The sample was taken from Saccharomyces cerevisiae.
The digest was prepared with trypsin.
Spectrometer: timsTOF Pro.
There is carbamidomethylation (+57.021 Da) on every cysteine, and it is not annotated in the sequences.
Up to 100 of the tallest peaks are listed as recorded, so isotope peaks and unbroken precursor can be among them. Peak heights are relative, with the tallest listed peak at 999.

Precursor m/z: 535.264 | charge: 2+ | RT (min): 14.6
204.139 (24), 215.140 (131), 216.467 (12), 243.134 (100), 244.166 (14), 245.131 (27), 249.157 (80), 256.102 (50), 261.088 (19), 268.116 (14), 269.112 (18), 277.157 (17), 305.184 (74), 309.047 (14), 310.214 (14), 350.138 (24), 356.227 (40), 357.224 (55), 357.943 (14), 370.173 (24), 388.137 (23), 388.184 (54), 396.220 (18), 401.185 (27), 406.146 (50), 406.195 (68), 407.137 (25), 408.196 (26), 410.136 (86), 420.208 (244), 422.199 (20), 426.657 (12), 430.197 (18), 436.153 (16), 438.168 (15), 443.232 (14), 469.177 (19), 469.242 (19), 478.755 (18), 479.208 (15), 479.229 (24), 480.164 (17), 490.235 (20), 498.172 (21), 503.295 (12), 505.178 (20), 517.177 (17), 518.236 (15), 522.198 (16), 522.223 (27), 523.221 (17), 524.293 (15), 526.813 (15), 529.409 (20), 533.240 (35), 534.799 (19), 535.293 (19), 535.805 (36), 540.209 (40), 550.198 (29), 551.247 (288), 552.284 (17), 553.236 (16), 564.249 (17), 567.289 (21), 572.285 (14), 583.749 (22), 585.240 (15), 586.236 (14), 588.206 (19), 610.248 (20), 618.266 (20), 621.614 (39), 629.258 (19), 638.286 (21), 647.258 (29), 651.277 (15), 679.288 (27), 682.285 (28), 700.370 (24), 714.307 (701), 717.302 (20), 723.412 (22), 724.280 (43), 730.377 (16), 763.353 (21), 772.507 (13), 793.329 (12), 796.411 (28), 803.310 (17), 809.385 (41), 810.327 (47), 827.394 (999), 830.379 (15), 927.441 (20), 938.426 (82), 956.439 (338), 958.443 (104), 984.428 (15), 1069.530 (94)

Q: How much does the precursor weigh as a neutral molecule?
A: Neutral mass: 1068.513 Da; formula: (m/z − 1.00728) × 2.

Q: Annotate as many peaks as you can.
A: 305.184 [y3 +SAK], 420.208 [y4 +D], 551.247 [y5 +M], 714.307 [y6 +Y], 827.394 [y7 +L], 956.439 [y8 +E], 243.134 [b2 +IE], 533.240 [y5-H2O], 809.385 [y7-H2O], 938.426 [y8-H2O], 215.140 [a2], 277.157 [internal LY], 388.184 [internal ELY-H2O], 406.195 [internal ELY], 408.196 [internal LYM], 410.136 [internal YMD], 523.221 [internal LYMD]

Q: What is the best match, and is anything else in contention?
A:
- IELYMDSAK	99%

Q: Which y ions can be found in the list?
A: y3, y4, y5, y6, y7 and y8.

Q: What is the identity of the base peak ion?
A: m/z 827.394 is y7: the last 7 residues (LYMDSAK), charge 1+.

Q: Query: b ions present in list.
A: b2.

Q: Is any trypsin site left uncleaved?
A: None were missed.